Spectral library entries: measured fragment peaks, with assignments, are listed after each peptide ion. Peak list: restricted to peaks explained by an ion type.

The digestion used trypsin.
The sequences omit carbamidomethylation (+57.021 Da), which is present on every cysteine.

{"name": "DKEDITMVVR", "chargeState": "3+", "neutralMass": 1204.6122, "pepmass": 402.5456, "data": [[84.08, 54, "imm. K-NH3"], [86.10, 85, "imm. L/I"], [104.05, 23, "imm. M"], [175.12, 60, "y1"], [203.12, 12, "internal MV-CO"], [226.12, 13, "b2-H2O"], [231.12, 8, "internal MV"], [244.13, 9, "b2"], [257.16, 13, "y2-NH3"], [274.19, 37, "y2"], [373.17, 12, "b3"], [373.26, 97, "y3"], [473.25, 9, "y8-NH3^2+"], [488.20, 42, "b4"], [504.30, 100, "y4"], [601.29, 18, "b5"], [605.35, 25, "y5"], [684.32, 8, "b6-H2O"]]}
Probability: 99%